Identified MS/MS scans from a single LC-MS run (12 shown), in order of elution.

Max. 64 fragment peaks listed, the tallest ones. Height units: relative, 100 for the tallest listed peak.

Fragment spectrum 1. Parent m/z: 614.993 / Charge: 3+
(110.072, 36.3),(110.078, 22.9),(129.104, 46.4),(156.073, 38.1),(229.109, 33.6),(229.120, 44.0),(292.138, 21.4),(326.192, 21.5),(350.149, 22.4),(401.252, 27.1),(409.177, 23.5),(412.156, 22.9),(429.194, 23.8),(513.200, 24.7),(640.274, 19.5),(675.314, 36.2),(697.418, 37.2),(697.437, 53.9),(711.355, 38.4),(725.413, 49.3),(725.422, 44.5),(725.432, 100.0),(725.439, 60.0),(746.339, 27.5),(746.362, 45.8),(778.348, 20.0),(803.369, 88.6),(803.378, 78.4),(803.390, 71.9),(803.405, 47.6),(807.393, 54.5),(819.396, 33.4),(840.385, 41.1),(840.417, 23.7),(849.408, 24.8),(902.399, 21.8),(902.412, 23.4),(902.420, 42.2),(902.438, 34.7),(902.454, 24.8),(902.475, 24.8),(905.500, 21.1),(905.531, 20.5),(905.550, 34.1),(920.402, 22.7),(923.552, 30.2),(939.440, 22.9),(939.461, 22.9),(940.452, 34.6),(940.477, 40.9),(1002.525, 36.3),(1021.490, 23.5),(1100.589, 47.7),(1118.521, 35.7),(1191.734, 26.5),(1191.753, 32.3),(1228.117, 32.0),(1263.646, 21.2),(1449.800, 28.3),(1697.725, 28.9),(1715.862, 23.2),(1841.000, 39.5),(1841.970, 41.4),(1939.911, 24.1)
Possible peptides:
  LRVINEPTAAAM[Oxidation]AYGLH (0.90)
Cleavages seen: 7 of 16
Fragment assignments: 725.432 b6+, 697.437 a6+, 156.073 y1+, 110.072 H immonium, 1118.521 y11+, 923.552 b8+, 849.408 y8+, 1021.490 y10+, 920.402 y9+, 326.192 y3+, 905.531 b8-H2O+, 778.348 y7+

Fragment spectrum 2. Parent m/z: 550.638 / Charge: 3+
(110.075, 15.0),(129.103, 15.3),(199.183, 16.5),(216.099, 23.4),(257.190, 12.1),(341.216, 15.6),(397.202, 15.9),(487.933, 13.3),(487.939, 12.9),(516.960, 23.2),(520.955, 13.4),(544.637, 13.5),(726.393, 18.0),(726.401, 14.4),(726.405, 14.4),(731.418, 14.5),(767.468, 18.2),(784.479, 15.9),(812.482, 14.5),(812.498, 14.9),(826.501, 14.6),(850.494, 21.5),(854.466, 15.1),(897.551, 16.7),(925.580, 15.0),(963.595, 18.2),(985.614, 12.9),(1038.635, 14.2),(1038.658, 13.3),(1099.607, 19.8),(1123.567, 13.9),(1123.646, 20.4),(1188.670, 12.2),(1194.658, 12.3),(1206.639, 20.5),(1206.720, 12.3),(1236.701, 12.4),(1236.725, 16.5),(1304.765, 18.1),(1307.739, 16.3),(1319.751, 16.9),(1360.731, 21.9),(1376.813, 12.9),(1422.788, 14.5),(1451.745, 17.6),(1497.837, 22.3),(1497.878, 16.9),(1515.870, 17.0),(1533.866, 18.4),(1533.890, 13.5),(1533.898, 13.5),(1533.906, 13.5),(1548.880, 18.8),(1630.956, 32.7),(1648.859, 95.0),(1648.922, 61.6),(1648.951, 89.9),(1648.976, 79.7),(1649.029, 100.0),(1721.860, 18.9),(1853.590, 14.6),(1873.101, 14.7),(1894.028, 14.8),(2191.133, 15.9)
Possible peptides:
  TPSQIGVILRDSHGVA (0.90)
Cleavages seen: 6 of 15
Fragment assignments: 516.960 y15+++, 1123.646 y11+, 1548.880 y15+, 1451.745 y14+, 854.466 y8+, 110.075 H immonium, 731.418 b14++, 726.401 y14++, 544.637 prec-H2O+++, 1236.701 y12+

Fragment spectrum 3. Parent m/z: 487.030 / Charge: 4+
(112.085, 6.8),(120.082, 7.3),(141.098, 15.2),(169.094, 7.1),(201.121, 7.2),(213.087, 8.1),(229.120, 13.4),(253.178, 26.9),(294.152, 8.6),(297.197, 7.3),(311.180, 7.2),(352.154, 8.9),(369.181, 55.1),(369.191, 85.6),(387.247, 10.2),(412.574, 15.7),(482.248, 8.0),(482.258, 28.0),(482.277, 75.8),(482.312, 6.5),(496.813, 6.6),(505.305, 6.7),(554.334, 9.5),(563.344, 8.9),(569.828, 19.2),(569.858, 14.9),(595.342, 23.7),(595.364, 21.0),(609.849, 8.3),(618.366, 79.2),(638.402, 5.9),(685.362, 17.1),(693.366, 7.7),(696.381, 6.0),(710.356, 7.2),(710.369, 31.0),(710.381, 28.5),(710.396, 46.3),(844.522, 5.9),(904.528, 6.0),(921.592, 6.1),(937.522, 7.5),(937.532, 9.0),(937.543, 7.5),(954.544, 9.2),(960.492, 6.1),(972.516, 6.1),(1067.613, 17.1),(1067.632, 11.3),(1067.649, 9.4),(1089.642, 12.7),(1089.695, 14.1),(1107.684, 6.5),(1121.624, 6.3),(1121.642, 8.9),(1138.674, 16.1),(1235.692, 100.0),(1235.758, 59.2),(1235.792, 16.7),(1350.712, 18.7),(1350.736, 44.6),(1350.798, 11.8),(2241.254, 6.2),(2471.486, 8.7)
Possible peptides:
  RPDIIDPAILRPGRLDQ (0.99)
Cleavages seen: 8 of 16
Fragment assignments: 1235.692 y11+, 369.191 b3+, 618.366 y11++, 482.277 b4+, 1350.736 y12+, 710.381 b6+, 595.364 b5+, 569.828 y10++, 685.362 y6+, 1138.674 y10+, 412.574 y11+++, 229.120 int(DI), 1067.632 y9+, 954.544 y8+, 1121.642 y10-NH3+, 352.154 b3-NH3+, 609.849 y11-NH3++, 213.087 int(PD), 693.366 b6-NH3+, 937.522 y8-NH3+, 201.121 int(DI-CO), 311.180 int(RPG), 169.094 int(PA), 112.085 R-NH3 immonium

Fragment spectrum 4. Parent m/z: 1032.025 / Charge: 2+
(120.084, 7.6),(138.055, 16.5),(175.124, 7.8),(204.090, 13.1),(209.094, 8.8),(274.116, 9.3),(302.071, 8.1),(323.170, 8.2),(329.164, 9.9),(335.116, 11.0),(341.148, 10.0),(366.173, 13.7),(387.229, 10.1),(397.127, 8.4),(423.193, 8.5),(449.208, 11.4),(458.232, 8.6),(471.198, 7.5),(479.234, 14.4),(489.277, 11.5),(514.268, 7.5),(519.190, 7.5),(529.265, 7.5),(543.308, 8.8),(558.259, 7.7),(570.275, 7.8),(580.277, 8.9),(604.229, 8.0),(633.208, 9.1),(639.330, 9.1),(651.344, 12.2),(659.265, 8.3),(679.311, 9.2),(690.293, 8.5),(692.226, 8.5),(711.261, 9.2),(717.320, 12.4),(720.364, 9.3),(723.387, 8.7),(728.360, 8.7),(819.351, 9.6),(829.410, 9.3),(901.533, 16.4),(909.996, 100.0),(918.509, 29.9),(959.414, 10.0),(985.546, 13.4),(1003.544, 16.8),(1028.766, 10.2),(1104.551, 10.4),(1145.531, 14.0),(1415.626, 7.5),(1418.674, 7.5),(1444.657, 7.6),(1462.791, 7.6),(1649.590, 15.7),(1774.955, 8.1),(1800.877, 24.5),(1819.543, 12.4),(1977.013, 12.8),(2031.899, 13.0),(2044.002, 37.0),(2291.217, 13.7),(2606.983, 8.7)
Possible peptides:
  EDLRSWTAADMAAQITKR (0.90)
Cleavages seen: 7 of 17
Fragment assignments: 909.996 y16++, 918.509 y8+, 901.533 y8-NH3+, 1145.531 b10+, 1104.551 y10+, 387.229 y3-NH3+, 543.308 int(LRSW), 723.387 y13-NH3++, 175.124 y1+, 1462.791 y13+, 1418.674 b13+, 514.268 b4+

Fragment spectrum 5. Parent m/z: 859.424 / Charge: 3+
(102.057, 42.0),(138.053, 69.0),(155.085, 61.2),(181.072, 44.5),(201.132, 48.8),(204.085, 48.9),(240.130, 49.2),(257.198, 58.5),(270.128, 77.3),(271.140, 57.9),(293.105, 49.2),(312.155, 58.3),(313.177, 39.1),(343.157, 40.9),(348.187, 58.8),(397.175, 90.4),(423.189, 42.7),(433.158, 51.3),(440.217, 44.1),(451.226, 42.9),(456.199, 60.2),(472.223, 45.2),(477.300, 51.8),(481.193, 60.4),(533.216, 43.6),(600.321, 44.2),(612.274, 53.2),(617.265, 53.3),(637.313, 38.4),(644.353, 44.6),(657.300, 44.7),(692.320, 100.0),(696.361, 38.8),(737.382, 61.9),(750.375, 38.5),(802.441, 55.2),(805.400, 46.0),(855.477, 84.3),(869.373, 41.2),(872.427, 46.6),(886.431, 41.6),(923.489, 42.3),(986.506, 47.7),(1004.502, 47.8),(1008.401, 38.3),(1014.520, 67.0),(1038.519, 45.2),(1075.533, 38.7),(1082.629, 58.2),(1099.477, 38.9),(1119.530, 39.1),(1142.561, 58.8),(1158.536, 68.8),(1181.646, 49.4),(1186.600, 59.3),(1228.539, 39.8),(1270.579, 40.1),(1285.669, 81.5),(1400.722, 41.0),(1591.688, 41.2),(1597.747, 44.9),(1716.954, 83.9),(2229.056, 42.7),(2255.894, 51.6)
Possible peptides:
  LNEDLRSWTAVDTAAQISEQKSN (0.90)
Cleavages seen: 10 of 22
Fragment assignments: 692.320 y6+, 1285.669 b11+, 1158.536 y11-H2O+, 1014.520 b8+, 1186.600 b10+, 348.187 y3+, 271.140 int(AAQ), 1004.502 y9+, 986.506 b18++, 805.400 y7+, 2229.056 b20+, 102.057 E immonium, 886.431 b16++, 1400.722 b12+, 1075.533 y10+, 637.313 y12-H2O++

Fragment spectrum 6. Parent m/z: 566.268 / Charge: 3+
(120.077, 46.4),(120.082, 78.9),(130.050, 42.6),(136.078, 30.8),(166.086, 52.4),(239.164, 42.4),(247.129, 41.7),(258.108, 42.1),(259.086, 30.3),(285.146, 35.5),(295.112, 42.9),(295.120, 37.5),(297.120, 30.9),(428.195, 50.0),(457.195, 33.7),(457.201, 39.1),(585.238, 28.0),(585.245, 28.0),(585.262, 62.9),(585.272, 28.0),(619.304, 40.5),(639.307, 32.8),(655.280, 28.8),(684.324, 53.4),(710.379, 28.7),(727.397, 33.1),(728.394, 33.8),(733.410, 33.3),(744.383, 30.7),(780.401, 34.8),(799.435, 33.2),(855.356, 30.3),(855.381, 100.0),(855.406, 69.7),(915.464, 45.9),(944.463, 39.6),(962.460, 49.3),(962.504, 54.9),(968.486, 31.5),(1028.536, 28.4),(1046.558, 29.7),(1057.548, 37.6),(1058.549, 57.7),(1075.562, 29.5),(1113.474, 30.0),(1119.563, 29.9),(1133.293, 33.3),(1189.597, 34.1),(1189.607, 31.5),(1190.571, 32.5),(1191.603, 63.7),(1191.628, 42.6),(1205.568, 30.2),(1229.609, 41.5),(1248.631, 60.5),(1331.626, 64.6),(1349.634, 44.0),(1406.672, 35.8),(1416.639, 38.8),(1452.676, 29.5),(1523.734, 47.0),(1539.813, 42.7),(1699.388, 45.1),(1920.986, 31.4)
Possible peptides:
  EAEQLRAYLDGTCVE (0.90)
Cleavages seen: 4 of 14
Fragment assignments: 684.324 y12++, 1349.634 y12-H2O+, 130.050 y1-H2O+, 247.129 y2+, 1229.609 b11-NH3+, 944.463 b8-NH3+, 1057.548 b9-NH3+, 780.401 b7-H2O+, 1189.597 b10+, 727.397 b6+, 136.078 Y immonium

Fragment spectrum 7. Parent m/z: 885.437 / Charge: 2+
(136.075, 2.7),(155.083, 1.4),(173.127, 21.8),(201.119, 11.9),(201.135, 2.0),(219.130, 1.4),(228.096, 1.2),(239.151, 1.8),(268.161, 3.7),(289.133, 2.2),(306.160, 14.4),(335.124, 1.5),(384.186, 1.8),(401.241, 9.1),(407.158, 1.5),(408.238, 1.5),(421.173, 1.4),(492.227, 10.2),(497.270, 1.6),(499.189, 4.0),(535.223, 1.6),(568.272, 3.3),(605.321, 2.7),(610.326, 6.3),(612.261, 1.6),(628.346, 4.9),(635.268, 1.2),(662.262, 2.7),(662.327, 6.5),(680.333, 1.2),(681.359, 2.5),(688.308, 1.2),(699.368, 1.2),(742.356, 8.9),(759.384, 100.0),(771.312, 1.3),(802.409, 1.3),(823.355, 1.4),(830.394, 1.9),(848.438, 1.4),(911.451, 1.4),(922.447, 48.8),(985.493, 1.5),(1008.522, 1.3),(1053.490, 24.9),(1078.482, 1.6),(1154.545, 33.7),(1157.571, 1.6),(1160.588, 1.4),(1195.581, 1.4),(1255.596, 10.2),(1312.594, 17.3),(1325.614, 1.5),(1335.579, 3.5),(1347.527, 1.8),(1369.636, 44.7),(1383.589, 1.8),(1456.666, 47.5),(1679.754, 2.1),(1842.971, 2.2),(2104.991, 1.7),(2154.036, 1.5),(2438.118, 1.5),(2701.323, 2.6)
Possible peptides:
  TVLSGGTTMYPGIADRM (0.99)
Cleavages seen: 13 of 16
Fragment assignments: 759.384 y7+, 922.447 y8+, 1456.666 y14+, 1369.636 y13+, 1154.545 y10+, 1053.490 y9+, 173.127 a2+, 1312.594 y12+, 306.160 y2+, 201.119 b2+, 1255.596 y11+, 492.227 y4+, 401.241 b4+, 742.356 y7-NH3+, 662.327 y6+, 610.326 int(PGIADR), 268.161 int(PGI), 136.075 Y immonium, 605.321 y5+, 289.133 y2-NH3+, 830.394 b9-H2O+, 497.270 b6-H2O+, 848.438 b9+, 155.083 int(PG), 802.409 b16-NH3++, 699.368 b8-H2O+

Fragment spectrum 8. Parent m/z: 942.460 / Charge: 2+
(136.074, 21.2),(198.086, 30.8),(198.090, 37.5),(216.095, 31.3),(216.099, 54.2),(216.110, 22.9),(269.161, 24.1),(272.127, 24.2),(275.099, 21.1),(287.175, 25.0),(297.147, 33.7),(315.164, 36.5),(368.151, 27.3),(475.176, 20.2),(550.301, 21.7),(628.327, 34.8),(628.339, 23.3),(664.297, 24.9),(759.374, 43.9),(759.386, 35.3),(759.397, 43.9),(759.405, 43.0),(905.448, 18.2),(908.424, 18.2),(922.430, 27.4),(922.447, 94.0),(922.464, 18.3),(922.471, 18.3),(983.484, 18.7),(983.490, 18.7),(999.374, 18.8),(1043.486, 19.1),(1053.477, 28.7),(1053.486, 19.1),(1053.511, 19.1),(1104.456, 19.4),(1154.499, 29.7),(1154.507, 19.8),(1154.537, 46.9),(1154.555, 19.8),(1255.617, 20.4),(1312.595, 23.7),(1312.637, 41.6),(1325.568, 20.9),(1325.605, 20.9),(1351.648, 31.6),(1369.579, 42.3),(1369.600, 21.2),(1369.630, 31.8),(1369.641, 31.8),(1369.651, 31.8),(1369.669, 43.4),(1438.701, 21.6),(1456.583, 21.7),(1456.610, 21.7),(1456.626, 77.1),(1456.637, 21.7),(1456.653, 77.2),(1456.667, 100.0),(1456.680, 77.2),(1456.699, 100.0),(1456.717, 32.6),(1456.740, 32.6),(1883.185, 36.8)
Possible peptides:
  NTVLSGGTTMYPGIADRM (0.99)
Cleavages seen: 9 of 17
Fragment assignments: 922.447 y8+, 1456.653 y14+, 216.099 b2+, 1154.537 y10+, 315.164 b3+, 759.386 y7+, 1369.630 y13+, 198.086 b2-H2O+, 287.175 a3+, 1312.595 y12+, 136.074 Y immonium, 1053.486 y9+

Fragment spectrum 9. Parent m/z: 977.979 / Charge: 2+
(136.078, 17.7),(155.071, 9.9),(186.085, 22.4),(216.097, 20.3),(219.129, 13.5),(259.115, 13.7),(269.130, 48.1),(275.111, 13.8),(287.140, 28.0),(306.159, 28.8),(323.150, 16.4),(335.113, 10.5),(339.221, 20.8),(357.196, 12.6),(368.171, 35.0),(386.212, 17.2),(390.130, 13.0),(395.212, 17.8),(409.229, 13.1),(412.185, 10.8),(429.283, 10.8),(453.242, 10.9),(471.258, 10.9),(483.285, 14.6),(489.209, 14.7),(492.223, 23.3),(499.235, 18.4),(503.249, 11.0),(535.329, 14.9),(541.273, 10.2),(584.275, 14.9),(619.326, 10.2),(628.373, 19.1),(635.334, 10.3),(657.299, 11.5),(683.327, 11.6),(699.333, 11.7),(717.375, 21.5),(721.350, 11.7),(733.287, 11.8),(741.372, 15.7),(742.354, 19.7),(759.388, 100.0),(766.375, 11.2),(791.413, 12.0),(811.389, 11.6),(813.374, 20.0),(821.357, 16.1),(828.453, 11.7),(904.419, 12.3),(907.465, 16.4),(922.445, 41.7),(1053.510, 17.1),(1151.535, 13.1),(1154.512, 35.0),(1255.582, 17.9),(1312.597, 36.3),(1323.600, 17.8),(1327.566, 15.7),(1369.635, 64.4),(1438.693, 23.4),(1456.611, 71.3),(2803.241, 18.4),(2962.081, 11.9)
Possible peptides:
  ANTVLSGGTTMYPGIADRM (0.99)
Cleavages seen: 13 of 18
Fragment assignments: 759.388 y7+, 1456.611 y14+, 1369.635 y13+, 269.130 b3-H2O+, 922.445 y8+, 1312.597 y12+, 1154.512 y10+, 306.159 y2+, 287.140 b3+, 1438.693 y14-H2O+, 492.223 y4+, 186.085 b2+, 216.097 int(NT), 742.354 y7-NH3+, 1255.582 y11+, 136.078 Y immonium, 386.212 b4+, 1053.510 y9+, 741.372 y7-H2O+, 904.419 y8-H2O+, 683.327 b8-NH3+

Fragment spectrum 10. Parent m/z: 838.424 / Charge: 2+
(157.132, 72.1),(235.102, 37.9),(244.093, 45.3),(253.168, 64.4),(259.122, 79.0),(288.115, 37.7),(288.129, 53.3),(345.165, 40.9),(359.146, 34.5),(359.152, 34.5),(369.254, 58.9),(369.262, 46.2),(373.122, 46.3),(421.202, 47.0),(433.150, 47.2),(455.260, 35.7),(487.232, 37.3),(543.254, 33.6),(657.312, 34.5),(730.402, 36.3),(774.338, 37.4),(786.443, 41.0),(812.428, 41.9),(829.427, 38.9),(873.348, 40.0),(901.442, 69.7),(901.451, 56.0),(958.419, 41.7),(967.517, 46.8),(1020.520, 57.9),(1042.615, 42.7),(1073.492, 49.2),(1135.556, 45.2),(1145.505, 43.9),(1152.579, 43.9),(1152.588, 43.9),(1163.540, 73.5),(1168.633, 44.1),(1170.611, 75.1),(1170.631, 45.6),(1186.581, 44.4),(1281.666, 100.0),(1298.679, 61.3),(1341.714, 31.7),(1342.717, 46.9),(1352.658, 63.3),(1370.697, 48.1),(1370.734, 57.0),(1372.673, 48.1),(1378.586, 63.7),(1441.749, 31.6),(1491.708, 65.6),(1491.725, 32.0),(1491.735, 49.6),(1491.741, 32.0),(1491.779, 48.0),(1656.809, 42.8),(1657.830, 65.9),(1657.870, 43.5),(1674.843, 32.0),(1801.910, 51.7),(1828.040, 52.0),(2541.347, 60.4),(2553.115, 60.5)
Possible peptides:
  IALNEDLRSWTAADT (0.85)
  LALNEDLRSWTAADT (0.05)
Cleavages seen: 6 of 14
Fragment assignments (top candidate): 1281.666 b11-H2O+, 157.132 a2+, 1491.708 y13+, 1378.586 y12+, 1352.658 b12-H2O+, 1020.520 y9+, 1370.697 b12+, 1342.717 a12+, 1135.556 y10+, 829.427 prec-H2O++, 288.115 y3-H2O+, 359.152 y4-H2O+, 1441.749 b13+

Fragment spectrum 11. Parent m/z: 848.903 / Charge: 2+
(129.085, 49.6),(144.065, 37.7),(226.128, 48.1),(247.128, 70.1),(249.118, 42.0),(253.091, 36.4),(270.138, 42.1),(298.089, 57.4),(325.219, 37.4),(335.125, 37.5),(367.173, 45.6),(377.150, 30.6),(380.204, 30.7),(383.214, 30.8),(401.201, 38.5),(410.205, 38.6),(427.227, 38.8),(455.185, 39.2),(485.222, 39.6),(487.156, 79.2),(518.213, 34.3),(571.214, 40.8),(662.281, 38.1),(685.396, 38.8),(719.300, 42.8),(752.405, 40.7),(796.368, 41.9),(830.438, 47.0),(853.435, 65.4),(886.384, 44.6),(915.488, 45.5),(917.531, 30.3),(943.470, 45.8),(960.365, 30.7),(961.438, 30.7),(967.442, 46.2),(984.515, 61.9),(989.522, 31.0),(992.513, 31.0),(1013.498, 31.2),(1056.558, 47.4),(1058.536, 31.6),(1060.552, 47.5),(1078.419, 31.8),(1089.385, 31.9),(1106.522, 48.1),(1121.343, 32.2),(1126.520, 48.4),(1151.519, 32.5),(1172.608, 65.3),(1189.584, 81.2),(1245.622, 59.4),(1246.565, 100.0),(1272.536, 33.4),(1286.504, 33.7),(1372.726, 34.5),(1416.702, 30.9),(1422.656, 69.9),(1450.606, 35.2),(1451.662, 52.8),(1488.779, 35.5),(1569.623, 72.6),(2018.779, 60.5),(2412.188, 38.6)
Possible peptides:
  EAEQLRAYLDGTCVE (0.90)
Cleavages seen: 5 of 14
Fragment assignments: 1246.565 b11+, 1189.584 b10+, 247.128 y2+, 1422.656 a13+, 1126.520 y10+, 1056.558 b9-H2O+, 943.470 b8-H2O+, 1450.606 b13+, 961.438 b8+

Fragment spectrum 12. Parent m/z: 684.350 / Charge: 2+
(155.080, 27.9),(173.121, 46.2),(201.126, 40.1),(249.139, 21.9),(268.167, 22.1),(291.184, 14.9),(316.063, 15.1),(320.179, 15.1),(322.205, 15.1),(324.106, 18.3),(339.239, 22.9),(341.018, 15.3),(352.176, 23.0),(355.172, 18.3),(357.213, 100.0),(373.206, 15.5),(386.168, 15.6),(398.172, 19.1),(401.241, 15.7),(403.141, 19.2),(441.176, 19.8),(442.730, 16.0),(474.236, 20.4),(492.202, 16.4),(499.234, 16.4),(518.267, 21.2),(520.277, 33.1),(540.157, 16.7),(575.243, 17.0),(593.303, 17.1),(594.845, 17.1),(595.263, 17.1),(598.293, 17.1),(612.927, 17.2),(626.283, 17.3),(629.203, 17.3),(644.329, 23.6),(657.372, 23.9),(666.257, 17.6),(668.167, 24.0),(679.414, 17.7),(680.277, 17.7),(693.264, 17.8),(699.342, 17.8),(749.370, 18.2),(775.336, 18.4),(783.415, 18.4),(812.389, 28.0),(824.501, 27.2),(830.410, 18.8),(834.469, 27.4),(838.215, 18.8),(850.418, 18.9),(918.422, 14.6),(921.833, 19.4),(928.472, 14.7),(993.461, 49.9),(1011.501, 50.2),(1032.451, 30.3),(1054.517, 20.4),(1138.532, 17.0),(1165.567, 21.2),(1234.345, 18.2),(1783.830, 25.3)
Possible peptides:
  TVLSGGTTMYPGIA (0.90)
Cleavages seen: 6 of 13
Fragment assignments: 357.213 y4+, 1011.501 b10+, 993.461 b10-H2O+, 201.126 b2+, 520.277 y5+, 268.167 int(PGI), 1165.567 b12+, 1054.517 y11+, 830.410 b9-H2O+, 699.342 b8-H2O+, 401.241 b4+

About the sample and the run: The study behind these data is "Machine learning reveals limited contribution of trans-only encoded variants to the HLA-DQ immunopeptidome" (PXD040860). Organism of origin: Homo sapiens. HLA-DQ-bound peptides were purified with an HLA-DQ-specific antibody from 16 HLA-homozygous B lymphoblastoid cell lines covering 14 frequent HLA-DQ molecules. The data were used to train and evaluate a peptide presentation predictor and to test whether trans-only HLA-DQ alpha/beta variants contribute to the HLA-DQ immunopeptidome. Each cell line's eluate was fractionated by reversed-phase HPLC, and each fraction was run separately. Sample details: run type: fraction series; strain: IHW09013; material: HLA-homozygous B lymphoblastoid cells; medium: RPMI with 15% fetal bovine serum and sodium pyruvate; extract: HLA-DQ-bound peptides (SPVL3 antibody affinity eluate); fraction: RP-HPLC fraction 22. The peptides were analyzed without enzymatic digestion. Instrument: TripleTOF 5600.